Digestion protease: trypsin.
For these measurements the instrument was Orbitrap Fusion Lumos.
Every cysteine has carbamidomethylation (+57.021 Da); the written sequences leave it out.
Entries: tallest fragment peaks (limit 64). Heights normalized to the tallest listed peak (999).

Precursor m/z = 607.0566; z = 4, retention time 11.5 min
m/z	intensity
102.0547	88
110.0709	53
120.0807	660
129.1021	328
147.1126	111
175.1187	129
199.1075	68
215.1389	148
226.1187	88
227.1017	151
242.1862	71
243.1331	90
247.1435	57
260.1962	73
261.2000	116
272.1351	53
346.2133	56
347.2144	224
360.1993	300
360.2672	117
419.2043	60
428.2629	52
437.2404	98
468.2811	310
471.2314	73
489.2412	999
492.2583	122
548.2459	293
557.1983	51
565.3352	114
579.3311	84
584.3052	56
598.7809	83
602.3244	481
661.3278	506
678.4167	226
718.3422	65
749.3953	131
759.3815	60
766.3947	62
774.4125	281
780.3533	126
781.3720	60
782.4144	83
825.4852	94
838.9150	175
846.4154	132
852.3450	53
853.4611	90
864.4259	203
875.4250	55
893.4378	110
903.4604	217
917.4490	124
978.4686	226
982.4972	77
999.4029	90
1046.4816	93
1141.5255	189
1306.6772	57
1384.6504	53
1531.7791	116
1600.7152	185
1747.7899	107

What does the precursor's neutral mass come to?
(m/z − 1.00728) × 4 = 2424.197 Da.

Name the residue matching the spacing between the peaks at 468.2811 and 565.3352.
The two peaks differ by 97.0541; this matches proline (P), residue mass 97.0528.

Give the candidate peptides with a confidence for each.
#1 KLPEPLFTDDKYNDFIEANR: 0.99

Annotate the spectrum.
y1 at 175.1187, y3 at 360.1993, y4 at 489.2412, y5 at 602.3244, y6 at 749.3953, y7 at 864.4259, y8 at 978.4686, y9 at 1141.5255, y11 at 1384.6504, y13 at 1600.7152, y14 at 1747.7899, b2 at 242.1862, b4 at 468.2811, b5 at 565.3352, b6 at 678.4167, b7 at 825.4852, b14++ at 838.9150, y2-NH3 at 272.1351, y4-H2O at 471.2314, y7-H2O at 846.4154, int PE-CO at 199.1075, int IE-CO at 215.1389, int PE at 227.1017, int IE at 243.1331, int LPEP at 437.2404, int PEPLF at 584.3052, E immonium at 102.0547, F immonium at 120.0807

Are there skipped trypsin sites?
The missed-cleavage count is 2, with no cut after K1 and K11.

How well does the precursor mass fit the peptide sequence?
The theoretical m/z is 607.0563, which gives an error of +0.5 ppm.